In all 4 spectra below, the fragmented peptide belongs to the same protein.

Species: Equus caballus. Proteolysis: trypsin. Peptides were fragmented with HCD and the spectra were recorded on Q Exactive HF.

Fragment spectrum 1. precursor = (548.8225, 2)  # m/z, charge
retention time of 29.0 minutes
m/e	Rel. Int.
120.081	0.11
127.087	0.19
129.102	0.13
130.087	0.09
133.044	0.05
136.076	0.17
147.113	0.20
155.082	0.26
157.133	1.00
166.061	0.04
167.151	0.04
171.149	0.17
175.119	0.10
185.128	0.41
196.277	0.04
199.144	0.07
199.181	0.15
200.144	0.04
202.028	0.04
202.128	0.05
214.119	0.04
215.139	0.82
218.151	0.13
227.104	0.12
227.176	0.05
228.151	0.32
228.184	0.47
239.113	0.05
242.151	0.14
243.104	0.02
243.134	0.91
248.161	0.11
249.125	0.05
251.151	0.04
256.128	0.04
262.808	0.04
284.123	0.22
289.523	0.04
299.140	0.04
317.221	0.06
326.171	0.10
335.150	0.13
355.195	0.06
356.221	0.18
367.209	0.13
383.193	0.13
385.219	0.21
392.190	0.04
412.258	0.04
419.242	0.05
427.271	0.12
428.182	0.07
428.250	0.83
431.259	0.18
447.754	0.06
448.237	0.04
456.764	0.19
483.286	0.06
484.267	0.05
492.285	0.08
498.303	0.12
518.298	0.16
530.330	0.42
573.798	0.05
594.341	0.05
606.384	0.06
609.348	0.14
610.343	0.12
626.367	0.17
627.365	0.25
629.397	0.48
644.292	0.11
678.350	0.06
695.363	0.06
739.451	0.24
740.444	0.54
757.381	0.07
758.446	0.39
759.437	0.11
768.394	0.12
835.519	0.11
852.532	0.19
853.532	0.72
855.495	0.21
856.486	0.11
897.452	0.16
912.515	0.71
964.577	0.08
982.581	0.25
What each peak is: 147.113 = y1+, 218.151 = y2+, 317.221 = y3+, 431.259 = y4+, 530.330 = y5+, 629.397 = y6+, 758.446 = y7+, 855.495 = y8+, 428.250 = y8++, 912.515 = y9+, 456.764 = y9++, 185.128 = b2+, 242.151 = b3+, 129.102 = y1-H2O+, 130.087 = y1-NH3+, 740.444 = y7-H2O+, 419.242 = y8-H2O++, 447.754 = y9-H2O++, 157.133 = a2+, 284.123 = GPE internal, 326.171 = PEV internal, 383.193 = GPEV internal, 412.258 = VVNV internal
Assignment: ALGPEVVNVAK
Confidence: 0.99

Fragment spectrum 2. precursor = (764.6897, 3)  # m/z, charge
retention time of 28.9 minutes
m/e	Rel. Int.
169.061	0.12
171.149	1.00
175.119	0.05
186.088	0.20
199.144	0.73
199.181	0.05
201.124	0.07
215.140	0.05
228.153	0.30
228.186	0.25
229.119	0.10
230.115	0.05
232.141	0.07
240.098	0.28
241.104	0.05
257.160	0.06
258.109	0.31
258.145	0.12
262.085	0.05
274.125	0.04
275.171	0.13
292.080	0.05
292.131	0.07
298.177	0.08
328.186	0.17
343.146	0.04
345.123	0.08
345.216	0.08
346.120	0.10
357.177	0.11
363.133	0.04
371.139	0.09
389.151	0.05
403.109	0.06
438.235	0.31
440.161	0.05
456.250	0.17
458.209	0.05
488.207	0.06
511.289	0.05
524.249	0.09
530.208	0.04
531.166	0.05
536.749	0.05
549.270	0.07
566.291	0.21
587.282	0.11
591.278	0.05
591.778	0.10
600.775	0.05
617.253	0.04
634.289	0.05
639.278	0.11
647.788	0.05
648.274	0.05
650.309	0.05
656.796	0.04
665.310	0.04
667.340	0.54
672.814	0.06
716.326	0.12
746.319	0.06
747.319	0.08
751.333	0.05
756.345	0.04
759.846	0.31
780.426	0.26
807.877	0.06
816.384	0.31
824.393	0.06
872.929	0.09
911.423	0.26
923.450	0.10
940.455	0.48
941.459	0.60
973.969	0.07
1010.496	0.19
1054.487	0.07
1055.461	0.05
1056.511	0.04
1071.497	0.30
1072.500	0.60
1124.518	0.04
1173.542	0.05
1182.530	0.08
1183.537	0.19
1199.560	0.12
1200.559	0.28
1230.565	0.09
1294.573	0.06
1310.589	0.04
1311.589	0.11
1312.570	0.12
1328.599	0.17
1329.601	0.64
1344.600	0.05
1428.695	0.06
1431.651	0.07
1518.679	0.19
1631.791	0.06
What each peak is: 175.119 = y1+, 232.141 = y2+, 524.249 = y4+, 639.278 = y5+, 824.393 = y6+, 911.423 = y7+, 1010.496 = y8+, 1173.542 = y9+, 587.282 = y9++, 1230.565 = y10+, 1344.600 = y11+, 672.814 = y11++, 1431.651 = y12+, 716.326 = y12++, 1518.679 = y13+, 759.846 = y13++, 1631.791 = y14+, 816.384 = y14++, 872.929 = y15++, 923.450 = y16++, 973.969 = y17++, 186.088 = b2+, 346.120 = b3+, 751.333 = y13-NH3++, 807.877 = y14-NH3++, 169.061 = b2-NH3+, 530.208 = b5-H2O+, 345.123 = C[Carbamidomethyl]TT-H2O internal, 363.133 = C[Carbamidomethyl]TT internal
Assignment: GQC[Carbamidomethyl]TTLISSNGYVSK[Carbamidomethyl]DYEGR
Confidence: 0.90

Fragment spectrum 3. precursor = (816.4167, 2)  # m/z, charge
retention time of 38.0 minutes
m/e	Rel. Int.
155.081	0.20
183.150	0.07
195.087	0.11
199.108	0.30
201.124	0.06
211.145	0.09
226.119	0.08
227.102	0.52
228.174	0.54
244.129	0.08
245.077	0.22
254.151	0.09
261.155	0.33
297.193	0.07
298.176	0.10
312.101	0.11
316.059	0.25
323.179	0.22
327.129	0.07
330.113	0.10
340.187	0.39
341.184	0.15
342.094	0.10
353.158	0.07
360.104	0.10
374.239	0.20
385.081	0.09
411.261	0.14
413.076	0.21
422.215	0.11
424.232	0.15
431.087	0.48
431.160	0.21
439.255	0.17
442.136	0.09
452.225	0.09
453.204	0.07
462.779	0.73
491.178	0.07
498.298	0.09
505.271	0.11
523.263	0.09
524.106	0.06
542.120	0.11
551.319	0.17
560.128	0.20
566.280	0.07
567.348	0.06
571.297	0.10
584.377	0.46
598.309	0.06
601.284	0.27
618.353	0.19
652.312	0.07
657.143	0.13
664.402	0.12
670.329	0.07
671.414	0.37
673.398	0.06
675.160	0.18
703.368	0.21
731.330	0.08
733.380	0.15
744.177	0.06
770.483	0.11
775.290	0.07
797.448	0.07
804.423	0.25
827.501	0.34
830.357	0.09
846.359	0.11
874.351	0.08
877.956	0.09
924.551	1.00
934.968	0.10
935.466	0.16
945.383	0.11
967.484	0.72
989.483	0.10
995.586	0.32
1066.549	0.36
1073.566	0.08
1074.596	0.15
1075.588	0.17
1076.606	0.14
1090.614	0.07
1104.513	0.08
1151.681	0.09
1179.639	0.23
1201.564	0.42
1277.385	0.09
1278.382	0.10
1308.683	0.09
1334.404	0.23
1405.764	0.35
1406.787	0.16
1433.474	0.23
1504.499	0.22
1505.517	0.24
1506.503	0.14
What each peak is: 505.271 = y5+, 618.353 = y6+, 733.380 = y7+, 804.423 = y8+, 967.484 = y9+, 1066.549 = y10+, 1179.639 = y11+, 1308.683 = y12+, 703.368 = y13++, 227.102 = b2+, 453.204 = b4+, 566.280 = b5+, 199.108 = a2+
Assignment: PEPELVYADLGSSVR
Confidence: 0.99

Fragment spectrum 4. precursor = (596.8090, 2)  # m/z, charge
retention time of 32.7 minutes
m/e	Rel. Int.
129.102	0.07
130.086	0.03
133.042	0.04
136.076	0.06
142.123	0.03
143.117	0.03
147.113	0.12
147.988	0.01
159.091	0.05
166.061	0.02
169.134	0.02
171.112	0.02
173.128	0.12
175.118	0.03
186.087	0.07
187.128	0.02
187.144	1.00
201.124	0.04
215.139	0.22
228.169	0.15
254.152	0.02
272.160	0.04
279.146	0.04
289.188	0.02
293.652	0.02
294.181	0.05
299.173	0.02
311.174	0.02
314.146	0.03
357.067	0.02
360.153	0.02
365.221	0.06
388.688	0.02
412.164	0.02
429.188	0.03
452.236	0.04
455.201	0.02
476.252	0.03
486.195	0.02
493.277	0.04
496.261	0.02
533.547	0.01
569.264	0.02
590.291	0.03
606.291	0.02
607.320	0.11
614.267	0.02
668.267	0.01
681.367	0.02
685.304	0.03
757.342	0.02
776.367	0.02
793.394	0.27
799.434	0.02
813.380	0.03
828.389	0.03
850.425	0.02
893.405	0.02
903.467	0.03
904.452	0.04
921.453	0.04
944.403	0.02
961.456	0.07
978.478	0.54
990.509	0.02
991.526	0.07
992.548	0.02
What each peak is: 147.113 = y1+, 294.181 = y2+, 365.221 = y3+, 493.277 = y4+, 607.320 = y5+, 793.394 = y6+, 921.453 = y7+, 978.478 = y8+, 215.139 = b2+, 272.160 = b3+, 129.102 = y1-H2O+, 130.086 = y1-NH3+, 476.252 = y4-NH3+, 590.291 = y5-NH3+, 776.367 = y6-NH3+, 388.688 = y6-NH3++, 961.456 = y8-NH3+, 254.152 = b3-H2O+, 187.144 = a2+, 143.117 = LG-CO internal, 171.112 = LG internal, 186.087 = GQ internal, 299.173 = LGQ internal, 314.146 = NQA internal, 429.188 = QWN internal, 159.091 = immonium W
Assignment: TLGQWNQAFK
Confidence: 0.99

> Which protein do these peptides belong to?
Polymeric immunoglobulin receptor (PIGR, A0A9L0T780).

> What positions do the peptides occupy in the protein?
GQCTTLISSNGYVSKDYEGR (162-181), PEPELVYADLGSSVR (341-355), ALGPEVVNVAK (359-369), TLGQWNQAFK (386-395).

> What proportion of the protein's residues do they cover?
Together they cover 56 out of 862 residues (6%).